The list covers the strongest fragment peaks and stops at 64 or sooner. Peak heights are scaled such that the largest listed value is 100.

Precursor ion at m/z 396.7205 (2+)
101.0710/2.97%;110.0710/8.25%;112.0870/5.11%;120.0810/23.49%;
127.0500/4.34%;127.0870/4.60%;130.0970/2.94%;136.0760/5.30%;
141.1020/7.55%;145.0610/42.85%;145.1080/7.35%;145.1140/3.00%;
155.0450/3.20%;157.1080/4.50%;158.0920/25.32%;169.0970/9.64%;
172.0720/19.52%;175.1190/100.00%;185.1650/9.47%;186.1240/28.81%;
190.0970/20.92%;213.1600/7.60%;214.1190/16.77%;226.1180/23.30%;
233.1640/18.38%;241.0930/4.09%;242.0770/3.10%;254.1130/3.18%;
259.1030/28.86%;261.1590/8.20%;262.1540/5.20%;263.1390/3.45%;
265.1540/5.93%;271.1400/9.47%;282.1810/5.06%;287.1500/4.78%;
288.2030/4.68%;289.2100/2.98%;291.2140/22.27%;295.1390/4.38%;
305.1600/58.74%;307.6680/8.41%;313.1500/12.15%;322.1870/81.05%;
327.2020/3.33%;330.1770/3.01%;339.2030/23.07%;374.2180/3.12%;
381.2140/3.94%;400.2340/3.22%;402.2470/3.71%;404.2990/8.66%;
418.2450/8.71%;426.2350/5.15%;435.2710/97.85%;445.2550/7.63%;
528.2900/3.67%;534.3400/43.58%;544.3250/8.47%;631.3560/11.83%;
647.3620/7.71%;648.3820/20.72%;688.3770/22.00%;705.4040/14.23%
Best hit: SGNVIFR (confident)
Modified residues: none; Molecular formula: C35H57N11O10; Calculated monoisotopic mass: 791.4290 Da; Share of listed intensity explained: 73%; Backbone bonds with an ion: 6 of 6; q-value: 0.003; Order not fixed by the main ion series: none
Peak assignments:
175.12: y1
322.19: y2
435.27: y3
534.34: y4
648.38: y5
705.40: y6
145.06: b2
259.10: b3
157.11: y1-H2O
158.09: y1-NH3
305.16: y2-NH3
418.25: y3-NH3
631.36: y5-NH3
688.38: y6-NH3
127.05: b2-H2O
241.09: b3-H2O
242.08: b3-NH3
172.07: int. GN
185.17: int. VI-CO
186.12: int. NV-CO
213.16: int. VI
214.12: int. NV
233.16: int. IF-CO
261.16: int. IF
271.14: int. GNV
327.20: int. NVI
112.09: imm R-NH3
120.08: imm F

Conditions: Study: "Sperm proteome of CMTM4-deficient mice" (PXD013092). The sample originates from Mus musculus. Proteins were digested with trypsin. Mass spectrometer used: Q Exactive.